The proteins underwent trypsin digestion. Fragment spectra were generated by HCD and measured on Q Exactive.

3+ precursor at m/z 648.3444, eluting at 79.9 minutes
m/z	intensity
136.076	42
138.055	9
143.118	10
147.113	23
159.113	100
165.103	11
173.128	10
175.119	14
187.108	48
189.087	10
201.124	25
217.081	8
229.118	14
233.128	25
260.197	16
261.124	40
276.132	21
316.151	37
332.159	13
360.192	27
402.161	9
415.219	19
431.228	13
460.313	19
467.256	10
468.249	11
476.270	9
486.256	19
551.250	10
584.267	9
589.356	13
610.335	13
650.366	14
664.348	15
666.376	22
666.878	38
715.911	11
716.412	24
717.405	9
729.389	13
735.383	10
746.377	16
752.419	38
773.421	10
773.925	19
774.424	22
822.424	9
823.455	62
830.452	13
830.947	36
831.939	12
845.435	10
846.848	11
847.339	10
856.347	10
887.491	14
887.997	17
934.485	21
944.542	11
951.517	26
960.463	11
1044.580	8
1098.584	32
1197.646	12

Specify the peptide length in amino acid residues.
It contains 17 residues.

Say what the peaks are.
147.11,y1+ +K
260.20,y2+ +L
460.31,y4+ +SI
589.36,y5+ +E
752.42,y6+ +Y
823.46,y7+ +A
951.52,y8+ +Q
1098.58,y9+ +F
1197.65,y10+ +V
729.39,y12++ +PY
187.11,b2+ +SV
316.15,b3+ +E
415.22,b4+ +V
486.26,b5+ +A
746.38,b7+ +PY
845.44,b8+ +V
934.49,y8-NH3+
467.26,y8-H2O++
468.25,b5-H2O+
159.11,a2+
173.13,int(SI-CO)
189.09,int(ES-CO)
201.12,int(SI)
217.08,int(ES)
229.12,int(VE)
233.13,int(PY-CO)
261.12,int(PY)
276.13,int(FQ)
332.16,int(APY)
360.19,int(PYV)
431.23,int(VAPY)
136.08,Imm-Y

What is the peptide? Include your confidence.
{"SVEVAPYVFQAYESILK": "almost certain, 99%"}

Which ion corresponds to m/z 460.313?
m/z 460.313 = y4+; the last 4 residues (SILK), charge 1+.

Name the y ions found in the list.
y1, y2, y4, y5, y6, y7, y8, y9, y10 and y12.

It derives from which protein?
AP complex subunit beta (PSYICH_LOCUS10008, A0A9P0D5F0), residues 904 to 920.

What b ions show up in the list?
b2, b3, b4, b5, b7 and b8.